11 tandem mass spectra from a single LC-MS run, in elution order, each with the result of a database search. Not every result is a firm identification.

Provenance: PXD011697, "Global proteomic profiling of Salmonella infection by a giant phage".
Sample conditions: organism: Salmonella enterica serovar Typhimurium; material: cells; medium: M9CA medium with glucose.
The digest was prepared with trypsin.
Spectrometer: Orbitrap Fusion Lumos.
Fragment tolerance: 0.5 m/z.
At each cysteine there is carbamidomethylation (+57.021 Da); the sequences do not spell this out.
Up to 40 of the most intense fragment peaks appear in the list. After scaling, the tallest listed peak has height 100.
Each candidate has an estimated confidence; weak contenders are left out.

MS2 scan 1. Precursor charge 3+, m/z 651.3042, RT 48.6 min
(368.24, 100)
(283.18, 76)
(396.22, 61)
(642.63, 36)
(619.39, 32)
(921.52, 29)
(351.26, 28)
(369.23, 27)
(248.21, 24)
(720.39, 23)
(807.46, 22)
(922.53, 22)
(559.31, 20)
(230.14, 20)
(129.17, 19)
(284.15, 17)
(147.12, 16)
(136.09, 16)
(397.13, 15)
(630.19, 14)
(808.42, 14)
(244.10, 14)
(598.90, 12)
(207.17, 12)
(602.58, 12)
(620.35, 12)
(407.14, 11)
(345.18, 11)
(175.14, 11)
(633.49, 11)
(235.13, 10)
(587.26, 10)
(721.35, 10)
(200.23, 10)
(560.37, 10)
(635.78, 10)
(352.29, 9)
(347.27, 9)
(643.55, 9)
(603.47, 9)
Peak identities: a4 368.24, b3 283.18, b4 396.22, y6 619.39, y9 921.52, y2 248.21, y7 720.39, y8 807.46, y9 isotope 922.53, b5 559.31, y1-H2O 129.17, y1 147.12, imm. Y 136.09, b4 isotope 397.13, b6 630.19, y8 isotope 808.42, y6 isotope 620.35, y12++ 633.49, y7 isotope 721.35, b5 isotope 560.37, y3 347.27
Best candidate: (-17.03)-QGNIYAGDTQNSTSNAVTK
ID confidence: 99%
Share of listed intensity explained: 67%
Bonds covered: 12 of 18
Stretches of unproven order: Q1-N3, D8-Q10, S14-A16

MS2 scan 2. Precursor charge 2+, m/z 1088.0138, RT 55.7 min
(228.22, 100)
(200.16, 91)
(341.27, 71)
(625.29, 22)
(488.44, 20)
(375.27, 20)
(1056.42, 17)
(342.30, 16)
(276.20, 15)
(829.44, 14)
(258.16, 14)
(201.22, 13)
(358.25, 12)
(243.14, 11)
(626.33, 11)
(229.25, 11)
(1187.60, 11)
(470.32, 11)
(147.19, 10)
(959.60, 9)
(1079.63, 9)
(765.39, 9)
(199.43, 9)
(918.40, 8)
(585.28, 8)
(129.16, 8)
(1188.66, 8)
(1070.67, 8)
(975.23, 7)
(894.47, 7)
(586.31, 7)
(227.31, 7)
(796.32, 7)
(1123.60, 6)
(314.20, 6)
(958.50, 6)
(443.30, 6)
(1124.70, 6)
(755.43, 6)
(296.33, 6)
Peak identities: b2 228.22, a2 200.16, b3 341.27, y5 625.29, y4 488.44, y3 375.27, y2 276.20, y7 829.44, y2-H2O 258.16, y3-NH3 358.25, y5 isotope 626.33, y10 1187.60, b4 470.32, y1 147.19, b5 585.28, y1-H2O 129.16, y10 isotope 1188.66, y8 958.50
Best candidate: NLIEDSTSQTQEGM(+15.99)HLVEK
ID confidence: 99%
Share of listed intensity explained: 70%
Bonds covered: 12 of 18
Stretches of unproven order: N1-L2, S6-Q9, T10-Q11, G13-M14

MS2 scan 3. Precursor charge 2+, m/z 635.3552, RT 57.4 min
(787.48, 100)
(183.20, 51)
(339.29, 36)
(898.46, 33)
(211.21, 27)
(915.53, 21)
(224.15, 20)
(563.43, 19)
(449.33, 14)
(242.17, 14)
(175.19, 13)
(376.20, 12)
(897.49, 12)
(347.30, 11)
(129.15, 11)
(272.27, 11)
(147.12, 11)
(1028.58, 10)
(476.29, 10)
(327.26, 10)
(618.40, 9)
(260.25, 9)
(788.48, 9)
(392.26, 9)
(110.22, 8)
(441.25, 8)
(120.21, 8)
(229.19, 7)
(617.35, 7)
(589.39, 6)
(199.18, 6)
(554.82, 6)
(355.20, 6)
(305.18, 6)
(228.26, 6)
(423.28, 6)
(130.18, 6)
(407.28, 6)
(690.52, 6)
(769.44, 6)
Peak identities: y7 787.48, y8-NH3 898.46, y8 915.53, b3-H2O 224.15, y10++ or b6-NH3 563.43, y8-H2O++ 449.33, b3 242.17, y8-H2O 897.49, y3 347.30, y1-H2O 129.15, y1 147.12, y9 1028.58, y4 476.29, a4 327.26, y2 260.25, y7 isotope 788.48, y5 589.39, b4 355.20, y6 690.52, y7-H2O 769.44
Best candidate: GSPIQPTLESLK
ID confidence: 80%
Other contenders: GSPIQPTIESLK (20%)
The sequence fits with Ile and with Leu.

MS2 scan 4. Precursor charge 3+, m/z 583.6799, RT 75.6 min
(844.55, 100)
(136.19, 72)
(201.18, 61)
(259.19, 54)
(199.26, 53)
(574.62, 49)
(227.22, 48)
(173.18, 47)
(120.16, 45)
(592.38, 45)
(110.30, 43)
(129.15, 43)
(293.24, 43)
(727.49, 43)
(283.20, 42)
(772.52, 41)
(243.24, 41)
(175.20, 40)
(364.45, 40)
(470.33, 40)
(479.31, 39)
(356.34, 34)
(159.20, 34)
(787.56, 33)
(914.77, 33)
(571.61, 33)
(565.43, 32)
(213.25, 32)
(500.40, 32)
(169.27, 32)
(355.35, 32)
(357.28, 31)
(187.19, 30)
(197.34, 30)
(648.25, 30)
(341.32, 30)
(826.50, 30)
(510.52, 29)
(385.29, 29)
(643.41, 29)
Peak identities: y8 844.55, b2 201.18, a2 173.18, y1 175.20, y9++ 479.31, y7 787.56, y4 500.40, b4 355.35, y8-H2O 826.50, b11++ 510.52, y7-H2O++ 385.29
Best candidate: VTPGQPVLIGGTEVILR
ID confidence: 90%
Share of listed intensity explained: 29%
Bonds covered: 8 of 16
Stretches of unproven order: V1-T2, P3-G4, Q5-L8, T12-E13, V14-L16

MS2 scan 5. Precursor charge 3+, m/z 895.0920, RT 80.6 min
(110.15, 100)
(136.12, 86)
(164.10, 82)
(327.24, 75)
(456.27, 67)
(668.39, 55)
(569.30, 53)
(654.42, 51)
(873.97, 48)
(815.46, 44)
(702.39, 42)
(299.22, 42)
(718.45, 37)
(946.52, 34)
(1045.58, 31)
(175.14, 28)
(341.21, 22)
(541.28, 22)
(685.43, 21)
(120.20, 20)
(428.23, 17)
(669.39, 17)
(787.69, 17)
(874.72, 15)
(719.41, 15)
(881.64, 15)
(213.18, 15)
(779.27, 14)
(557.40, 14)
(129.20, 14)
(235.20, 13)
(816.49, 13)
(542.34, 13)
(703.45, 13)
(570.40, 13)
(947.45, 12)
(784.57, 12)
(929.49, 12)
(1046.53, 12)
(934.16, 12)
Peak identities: imm. H 110.15, imm. Y 136.12, b2++ 164.10, b2 327.24, b3 456.27, b5 668.39, b4 569.30, b6 815.46, y6 702.39, a2 299.22, y1 175.14, a4 541.28, y6-NH3 685.43, imm. F 120.20, a3 428.23, b5 isotope 669.39, b6 isotope 816.49, y6 isotope 703.45, b4 isotope 570.40, y8 929.49
Best candidate: YYEIVFM(+15.99)VHPDQSEQVPGMIER
ID confidence: 65%
Other contenders: YYEIVFMVHPDQSEQVPGM(+15.99)IER (20%)
The site of the modification is ambiguous.

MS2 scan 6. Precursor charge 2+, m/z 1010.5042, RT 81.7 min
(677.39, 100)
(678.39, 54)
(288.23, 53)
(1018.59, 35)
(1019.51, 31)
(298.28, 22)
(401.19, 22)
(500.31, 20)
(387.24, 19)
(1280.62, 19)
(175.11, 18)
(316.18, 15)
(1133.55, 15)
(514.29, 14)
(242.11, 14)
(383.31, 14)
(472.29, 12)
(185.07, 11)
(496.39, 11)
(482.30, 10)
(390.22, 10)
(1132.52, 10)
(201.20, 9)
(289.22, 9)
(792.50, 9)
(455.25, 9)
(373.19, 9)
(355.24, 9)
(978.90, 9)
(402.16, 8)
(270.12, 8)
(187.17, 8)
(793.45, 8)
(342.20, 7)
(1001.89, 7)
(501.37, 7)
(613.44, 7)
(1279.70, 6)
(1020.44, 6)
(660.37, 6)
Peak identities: y5 677.39, y5 isotope 678.39, y2 or a3 288.23, y8 1018.59, b3-H2O 298.28, b5 500.31, b4 387.24, y1 175.11, b3 316.18, a5 472.29, b5-H2O 482.30, y9 1132.52, y6 792.50, y2-H2O 270.12, b2 187.17, b5 isotope 501.37, b6 613.44, y10 1279.70, y5-NH3 660.37
Best candidate: VSEALLQFNPEDPYEIR
ID confidence: 99%
Share of listed intensity explained: 63%
Bonds covered: 11 of 16
Stretches of unproven order: V1-S2, P10-E11, P13-I16

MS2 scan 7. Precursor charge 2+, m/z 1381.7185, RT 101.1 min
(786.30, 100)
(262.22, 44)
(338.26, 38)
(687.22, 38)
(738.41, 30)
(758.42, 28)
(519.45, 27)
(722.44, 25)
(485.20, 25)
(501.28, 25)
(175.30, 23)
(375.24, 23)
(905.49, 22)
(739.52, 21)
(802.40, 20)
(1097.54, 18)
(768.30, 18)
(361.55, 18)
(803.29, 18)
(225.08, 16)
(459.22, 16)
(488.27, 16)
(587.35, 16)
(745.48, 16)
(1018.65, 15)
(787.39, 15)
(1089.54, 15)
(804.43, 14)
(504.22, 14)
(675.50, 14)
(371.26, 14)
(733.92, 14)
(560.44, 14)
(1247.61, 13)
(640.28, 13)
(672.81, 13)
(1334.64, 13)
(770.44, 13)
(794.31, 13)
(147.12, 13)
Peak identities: b7 786.30, b3 338.26, b6 687.22, a7 or b14++ 758.42, y5 519.45, b4 485.20, y5-H2O 501.28, y9 905.49, b7-H2O 768.30, b2 225.08, b7 isotope 787.39, y13 1247.61, y14 1334.64, y1 147.12
Best candidate: SHLM(+15.99)SDVPYGVLLSGGLDSSVISAITK
ID confidence: 90%
Share of listed intensity explained: 45%
Bonds covered: 10 of 26
Stretches of unproven order: S1-H2, S5-D6, P8-L13, G15-D18, S19-I22, S23-T26

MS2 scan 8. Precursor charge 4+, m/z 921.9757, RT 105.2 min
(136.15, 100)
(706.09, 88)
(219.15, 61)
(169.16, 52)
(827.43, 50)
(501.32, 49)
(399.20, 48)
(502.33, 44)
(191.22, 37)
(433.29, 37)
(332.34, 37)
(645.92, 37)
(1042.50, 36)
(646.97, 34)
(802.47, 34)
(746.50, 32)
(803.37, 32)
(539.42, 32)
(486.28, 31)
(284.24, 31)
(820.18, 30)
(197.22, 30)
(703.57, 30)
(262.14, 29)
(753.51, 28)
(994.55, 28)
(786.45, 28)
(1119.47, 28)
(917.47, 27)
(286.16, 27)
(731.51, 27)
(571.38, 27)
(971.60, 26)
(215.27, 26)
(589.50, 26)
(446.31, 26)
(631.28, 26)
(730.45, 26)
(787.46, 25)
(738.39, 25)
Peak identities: imm. Y 136.15, y14++ 706.09, b2 219.15, a2 191.22, b4 433.29, b3 332.34, y10 1042.50, y22+++ 746.50, y9++ or b9++ 486.28, y16++ or y24+++ 820.18, y7 753.51, y22++ 1119.47, prec-H2O++++ 917.47, b11++ 571.38, y9 or b9 971.60, y4 446.31, b7 730.45
Best candidate: AFITPLSLQAVSGYPVSDSLLDPAAEAAM(+15.99)GHIELGK
ID confidence: 90%
Share of listed intensity explained: 47%
Bonds covered: 10 of 35
Stretches of unproven order: A1-F2, P5-S7, L8-V11, S12-Y14, P15-D22, P23-E26, A27-M29, G30-I32, E33-K36

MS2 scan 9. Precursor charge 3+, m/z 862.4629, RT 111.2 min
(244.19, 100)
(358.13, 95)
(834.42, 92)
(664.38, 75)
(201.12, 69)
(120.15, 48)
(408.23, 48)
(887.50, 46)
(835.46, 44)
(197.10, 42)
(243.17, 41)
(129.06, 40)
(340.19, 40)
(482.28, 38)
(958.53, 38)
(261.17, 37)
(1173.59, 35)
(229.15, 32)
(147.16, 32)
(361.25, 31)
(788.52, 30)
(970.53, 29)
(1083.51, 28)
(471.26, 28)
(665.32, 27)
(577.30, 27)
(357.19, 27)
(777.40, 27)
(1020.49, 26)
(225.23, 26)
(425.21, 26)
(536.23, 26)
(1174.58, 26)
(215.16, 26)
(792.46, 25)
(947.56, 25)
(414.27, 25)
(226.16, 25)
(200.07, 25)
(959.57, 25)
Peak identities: y3-NH3 244.19, b3 358.13, y9 834.42, y7 664.38, a2 201.12, imm. F 120.15, y4 408.23, y9 isotope 835.46, y3-H2O 243.17, y1-H2O 129.06, b3-H2O 340.19, y3 261.17, b2 229.15, y1 147.16, b8 970.53, b9 1083.51, b4 471.26, y7 isotope 665.32, y8 777.40, y5 536.23, y10 947.56
Best candidate: DIELEKELLLEAQNLGLGAQFGGK
ID confidence: 99%
Share of listed intensity explained: 63%
Bonds covered: 13 of 23
Stretches of unproven order: D1-I2, E5-L8, L10-N14, G18-A19

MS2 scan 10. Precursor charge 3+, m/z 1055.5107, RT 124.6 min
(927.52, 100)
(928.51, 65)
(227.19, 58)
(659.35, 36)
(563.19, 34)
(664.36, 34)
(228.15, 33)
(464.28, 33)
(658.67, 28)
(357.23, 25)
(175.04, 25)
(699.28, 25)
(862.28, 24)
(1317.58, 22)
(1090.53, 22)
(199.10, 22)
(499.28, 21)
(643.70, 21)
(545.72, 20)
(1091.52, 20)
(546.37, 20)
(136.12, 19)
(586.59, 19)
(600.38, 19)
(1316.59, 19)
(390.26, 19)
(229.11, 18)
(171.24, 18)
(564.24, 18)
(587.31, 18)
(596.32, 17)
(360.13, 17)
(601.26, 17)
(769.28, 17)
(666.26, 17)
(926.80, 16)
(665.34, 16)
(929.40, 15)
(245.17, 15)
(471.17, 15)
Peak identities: y5 563.19, y6 664.36, b3 357.23, y1 175.04, b6 699.28, y16++ 862.28, b9++ 499.28, y6 isotope 665.34, y2-NH3 245.17
Best candidate: NLEITQNLAGGTDNTLASVLDCTVTPM(+15.99)GSR
ID confidence: 90%
Share of listed intensity explained: 21%
Bonds covered: 7 of 29
Stretches of unproven order: N1-E3, I4-Q6, N7-A9, G10-N14, T15-V24, P26-S29

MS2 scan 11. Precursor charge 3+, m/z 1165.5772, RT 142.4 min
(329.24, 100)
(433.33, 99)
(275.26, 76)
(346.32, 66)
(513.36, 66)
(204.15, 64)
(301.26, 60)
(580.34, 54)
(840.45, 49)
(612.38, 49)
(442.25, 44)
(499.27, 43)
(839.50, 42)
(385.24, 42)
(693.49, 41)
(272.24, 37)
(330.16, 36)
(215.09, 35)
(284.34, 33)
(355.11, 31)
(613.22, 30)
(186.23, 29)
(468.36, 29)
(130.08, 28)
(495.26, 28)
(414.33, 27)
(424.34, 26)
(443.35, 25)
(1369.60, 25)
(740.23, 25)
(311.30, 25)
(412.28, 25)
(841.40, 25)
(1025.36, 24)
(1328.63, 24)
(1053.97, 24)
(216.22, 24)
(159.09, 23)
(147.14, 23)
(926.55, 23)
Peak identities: b4 329.24, y5 433.33, y3 275.26, y4 346.32, b6 513.36, y2 204.15, a4 301.26, y6 580.34, y8 840.45, b7 612.38, b5 442.25, b9 839.50, y7 693.49, y2-H2O 186.23, y1-NH3 130.08, b6-H2O 495.26, a5 414.33, b5-H2O 424.34, b14 1369.60, b4-H2O 311.30, y8 isotope 841.40, y26++ 1328.63, b2 159.09, y1 147.14
Best candidate: SAGIIAVNLNDGDELIGVDLTSGSDEVM(+15.99)LFSAAGK
ID confidence: 90%
Share of listed intensity explained: 69%
Bonds covered: 15 of 34
Stretches of unproven order: S1-A2, G3-I4, N8-L9, N10-E14, L15-V27